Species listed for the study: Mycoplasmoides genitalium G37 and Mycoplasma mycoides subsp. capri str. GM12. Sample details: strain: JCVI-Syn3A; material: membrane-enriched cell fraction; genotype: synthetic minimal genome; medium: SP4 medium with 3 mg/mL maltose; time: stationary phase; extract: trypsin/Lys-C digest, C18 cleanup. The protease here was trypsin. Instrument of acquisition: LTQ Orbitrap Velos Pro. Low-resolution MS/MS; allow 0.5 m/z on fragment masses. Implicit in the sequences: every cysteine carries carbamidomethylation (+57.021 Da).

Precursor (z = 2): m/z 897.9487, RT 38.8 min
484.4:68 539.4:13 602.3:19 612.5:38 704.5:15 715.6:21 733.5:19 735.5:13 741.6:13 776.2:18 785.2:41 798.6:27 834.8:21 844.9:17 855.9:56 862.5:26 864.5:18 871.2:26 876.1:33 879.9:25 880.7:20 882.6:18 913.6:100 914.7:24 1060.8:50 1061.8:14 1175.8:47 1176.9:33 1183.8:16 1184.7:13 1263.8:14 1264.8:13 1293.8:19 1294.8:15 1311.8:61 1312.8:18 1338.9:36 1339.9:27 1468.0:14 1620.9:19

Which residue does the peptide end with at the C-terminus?
That is arginine (R).

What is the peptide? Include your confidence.
LLTEYDFDGEGAPVIR, 99%

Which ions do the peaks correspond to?
484.4 = y4+; 612.5 = y6+; 741.6 = y7+; 798.6 = y8+; 913.6 = y9+; 1060.8 = y10+; 1175.8 = y11+; 1338.9 = y12+; 1468.0 = y13+; 785.2 = y14++; 735.5 = b6+; 882.6 = b7+; 1183.8 = b10+; 1311.8 = b12+; 1620.9 = b15+; 776.2 = y14-H2O++; 602.3 = b5-H2O+; 864.5 = b7-H2O+; 1293.8 = b12-H2O+; 914.7 = y9+ M+1; 1061.8 = y10+ M+1; 1176.9 = y11+ M+1; 1184.7 = b10+ M+1; 1294.8 = b12-H2O+ M+1; 1312.8 = b12+ M+1; 1339.9 = y12+ M+1

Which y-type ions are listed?
y4, y6, y7, y8, y9, y10, y11, y12, y13 and y14.

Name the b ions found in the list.
b6, b7, b10, b12 and b15.